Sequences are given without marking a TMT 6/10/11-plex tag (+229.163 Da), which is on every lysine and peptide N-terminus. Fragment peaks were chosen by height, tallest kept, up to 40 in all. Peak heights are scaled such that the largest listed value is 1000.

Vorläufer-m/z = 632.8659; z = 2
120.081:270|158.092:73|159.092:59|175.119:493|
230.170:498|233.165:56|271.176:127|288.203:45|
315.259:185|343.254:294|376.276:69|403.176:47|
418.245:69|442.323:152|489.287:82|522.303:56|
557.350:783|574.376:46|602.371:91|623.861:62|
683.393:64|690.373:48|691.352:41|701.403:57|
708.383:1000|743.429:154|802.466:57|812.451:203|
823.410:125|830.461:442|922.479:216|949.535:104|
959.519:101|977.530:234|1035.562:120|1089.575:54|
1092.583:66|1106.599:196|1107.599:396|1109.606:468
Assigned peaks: 175.119: y1 +R | 288.203: y2 +I | 522.303: y4 +SF | 708.383: y5 +W | 823.410: y6 +D | 922.479: y7 +V | 343.254: b1 +L | 442.323: b2 +V | 557.350: b3 +D | 743.429: b4 +W | 830.461: b5 +S | 977.530: b6 +F | 158.092: y1-NH3 | 271.176: y2-NH3 | 418.245: y3-NH3 | 690.373: y5-H2O | 691.352: y5-NH3 | 812.451: b5-H2O | 959.519: b6-H2O | 315.259: a1 | 802.466: a5 | 949.535: a6 | 623.861: prec-H2O^2 | 120.081: immonium F | 159.092: immonium W | 230.170: tag ion
Putative IDs:
#1 LVDWSFIR [0.99]
PTMs: only the fixed ones; Elemental formula: C58[13C]4H94N13[15N]O14; Bond coverage: 7 of 7; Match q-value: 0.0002; Taxon: Drosophila melanogaster; Neutral mass: 1263.717 Da; Order not shown by the fragments: none

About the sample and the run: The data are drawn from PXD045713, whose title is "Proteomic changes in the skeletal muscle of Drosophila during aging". This one is from Drosophila melanogaster. Experimental condition: run type: fraction series; strain: w1118; material: thorax (skeletal muscle), male; mixed conditions: age 1 week and 8 weeks; fraction: 14. The sample was digested using trypsin. MS instrument: Orbitrap Fusion | fragmentation: HCD.